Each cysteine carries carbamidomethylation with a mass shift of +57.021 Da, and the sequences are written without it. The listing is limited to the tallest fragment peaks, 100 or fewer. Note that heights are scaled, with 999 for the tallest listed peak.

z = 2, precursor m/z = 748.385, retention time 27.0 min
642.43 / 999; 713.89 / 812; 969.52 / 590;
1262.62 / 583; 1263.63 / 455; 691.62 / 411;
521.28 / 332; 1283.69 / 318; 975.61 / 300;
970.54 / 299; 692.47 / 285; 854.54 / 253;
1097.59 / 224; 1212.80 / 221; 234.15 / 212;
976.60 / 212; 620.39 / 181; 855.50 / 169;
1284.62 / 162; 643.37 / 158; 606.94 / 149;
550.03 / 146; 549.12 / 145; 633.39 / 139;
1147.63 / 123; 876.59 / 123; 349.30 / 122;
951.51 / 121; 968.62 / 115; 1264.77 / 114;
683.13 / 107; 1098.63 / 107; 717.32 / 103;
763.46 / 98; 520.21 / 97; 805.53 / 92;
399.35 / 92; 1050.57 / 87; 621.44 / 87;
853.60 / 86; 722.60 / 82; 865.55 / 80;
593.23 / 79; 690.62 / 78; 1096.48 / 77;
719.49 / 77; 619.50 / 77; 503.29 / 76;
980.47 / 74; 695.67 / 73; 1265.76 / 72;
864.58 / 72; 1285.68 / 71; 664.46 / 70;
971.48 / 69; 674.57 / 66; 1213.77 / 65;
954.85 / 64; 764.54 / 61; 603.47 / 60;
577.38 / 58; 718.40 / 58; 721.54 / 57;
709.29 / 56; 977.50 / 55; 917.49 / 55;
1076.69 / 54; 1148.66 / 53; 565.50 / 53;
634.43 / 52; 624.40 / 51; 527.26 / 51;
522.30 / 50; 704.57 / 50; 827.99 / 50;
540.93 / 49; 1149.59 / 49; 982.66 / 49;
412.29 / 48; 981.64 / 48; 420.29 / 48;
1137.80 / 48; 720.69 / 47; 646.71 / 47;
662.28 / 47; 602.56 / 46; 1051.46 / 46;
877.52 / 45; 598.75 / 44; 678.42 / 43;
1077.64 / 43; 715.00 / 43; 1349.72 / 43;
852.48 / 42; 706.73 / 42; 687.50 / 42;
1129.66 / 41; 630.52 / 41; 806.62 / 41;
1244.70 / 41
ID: IVADKDYAVTAN(deam)SK
Estimated probability: 99%
Modifications: deamidation on N12 | Formula: C65H106N16O24 | Theoretical neutral mass: 1494.7566 Da | Cleavages seen: 12 of 13 | Observed mass: 1494.755 Da
Peak labels: 234.15 -> y2, 349.30 -> y3, 420.29 -> y4, 521.28 -> y5, 620.39 -> y6, 691.62 -> y7, 854.54 -> y8, 969.52 -> y9, 1097.59 -> y10, 606.94 -> y11++, 1283.69 -> y12, 399.35 -> b4, 642.43 -> b6, 805.53 -> b7, 876.59 -> b8, 975.61 -> b9, 1076.69 -> b10, 1147.63 -> b11, 1262.62 -> b12, 1349.72 -> b13, 503.29 -> y5-H2O, 951.51 -> y9-H2O, 633.39 -> y12-H2O++, 683.13 -> y13-H2O++, 624.40 -> b6-H2O, 1129.66 -> b11-H2O, 1244.70 -> b12-H2O, 522.30 -> y5 M+1, 621.44 -> y6 M+1, 643.37 -> b6 M+1, 806.62 -> b7 M+1, 855.50 -> y8 M+1, 877.52 -> b8 M+1, 970.54 -> y9 M+1, 976.60 -> b9 M+1, 1077.64 -> b10 M+1, 1098.63 -> y10 M+1, 1148.66 -> b11 M+1, 1263.63 -> b12 M+1, 1284.62 -> y12 M+1

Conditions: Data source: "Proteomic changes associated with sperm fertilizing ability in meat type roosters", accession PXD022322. Sample organism: Gallus gallus. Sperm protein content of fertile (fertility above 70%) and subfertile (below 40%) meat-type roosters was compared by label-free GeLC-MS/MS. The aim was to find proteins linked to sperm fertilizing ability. Sample conditions: material: spermatozoa. Cleavage enzyme: trypsin. Data were collected on LTQ Orbitrap Velos. Fragment tolerance: 0.5 m/z.